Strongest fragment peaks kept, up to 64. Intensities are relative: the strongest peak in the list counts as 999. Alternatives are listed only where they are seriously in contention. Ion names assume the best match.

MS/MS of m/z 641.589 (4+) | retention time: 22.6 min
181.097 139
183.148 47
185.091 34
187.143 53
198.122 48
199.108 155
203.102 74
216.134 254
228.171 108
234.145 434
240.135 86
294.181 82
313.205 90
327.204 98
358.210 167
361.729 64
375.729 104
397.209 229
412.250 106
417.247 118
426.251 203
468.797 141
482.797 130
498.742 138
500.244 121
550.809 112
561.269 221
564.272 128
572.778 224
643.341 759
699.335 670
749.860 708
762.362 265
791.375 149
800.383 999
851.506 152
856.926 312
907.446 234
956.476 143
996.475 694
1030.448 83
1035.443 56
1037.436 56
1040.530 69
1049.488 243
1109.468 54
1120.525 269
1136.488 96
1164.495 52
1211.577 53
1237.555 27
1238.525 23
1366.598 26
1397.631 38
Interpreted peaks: [(181.097, "internal PT-H2O"), (185.091, "internal TT-H2O"), (199.108, "internal PT"), (203.102, "internal TT"), (216.134, "y2-H2O"), (228.171, "b2"), (234.145, "y2"), (327.204, "b6++"), (375.729, "b7++"), (417.247, "b8-H2O++"), (426.251, "b8++"), (482.797, "b9++"), (498.742, "y10++"), (500.244, "y15+++"), (699.335, "y14++"), (749.860, "y15++"), (762.362, "y8"), (791.375, "y16-H2O++"), (800.383, "y16++"), (851.506, "b8"), (856.926, "y17++"), (907.446, "y18++"), (996.475, "y10")]
Rank 1: KVKEPAPTLTTGESKPHSGPGTESK
How sure: high, 90%
Other contenders: none in contention
Modified residues: none | Theoretical neutral mass: 2562.3289 Da | Explained intensity: 62% | Bond coverage: 10 of 24 | Source protein: Ankyrin repeat domain-containing protein 11 (Ankrd11, E9Q4F7) | Position in protein: 1637-1661 | Protein's organism: Mus musculus | Neutral mass: 2562.327 Da | Order taken from the database: K1-V2, K3-A6, G12-K15, P16-H17, S18-E23, S24-K25

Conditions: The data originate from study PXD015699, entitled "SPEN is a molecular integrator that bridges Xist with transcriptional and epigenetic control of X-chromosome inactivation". The analysed material came from Mus musculus. Sample conditions: material: nuclear extract; extract: GFP-trap immunoprecipitate. The protein sample was treated with trypsin for digestion. Instrument and fragmentation method: Q Exactive HF-X, HCD.